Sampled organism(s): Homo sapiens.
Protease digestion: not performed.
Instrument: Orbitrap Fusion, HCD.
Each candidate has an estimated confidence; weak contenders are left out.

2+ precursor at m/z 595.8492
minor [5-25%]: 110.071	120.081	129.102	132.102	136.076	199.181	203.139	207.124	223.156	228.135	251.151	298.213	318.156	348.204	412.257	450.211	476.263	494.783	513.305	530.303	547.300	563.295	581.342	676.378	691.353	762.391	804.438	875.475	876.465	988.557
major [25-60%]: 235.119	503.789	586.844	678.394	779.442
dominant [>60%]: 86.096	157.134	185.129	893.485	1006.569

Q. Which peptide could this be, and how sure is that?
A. ALLNTPHIQAL
Match confidence: 99%
Not ruled out: none close

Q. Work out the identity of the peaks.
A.
* 86.096 = imm L/I
* 110.071 = imm H
* 132.102 = y1
* 157.134 = a2
* 185.129 = b2
* 203.139 = y2
* 207.124 = int. PH-CO
* 223.156 = int. HI-CO
* 228.135 = int. LN
* 235.119 = int. PH
* 251.151 = int. HI
* 298.213 = b3
* 348.204 = int. PHI
* 412.257 = b4
* 450.211 = int. NTPH
* 476.263 = int. PHIQ
* 494.783 = b9++
* 503.789 = y9++
* 513.305 = b5
* 530.303 = b10++
* 547.300 = int. PHIQA
* 581.342 = y5
* 586.844 = p-H2O++
* 678.394 = y6
* 779.442 = y7
* 875.475 = y8-H2O
* 876.465 = y8-NH3
* 893.485 = y8
* 988.557 = b9
* 1006.569 = y9

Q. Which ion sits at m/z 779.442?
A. mz=779.442; ion=y7; description=the last 7 residues (TPHIQAL), charge 1+

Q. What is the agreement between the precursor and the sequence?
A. Error in ppm: +1.6 (calculated m/z 595.8482).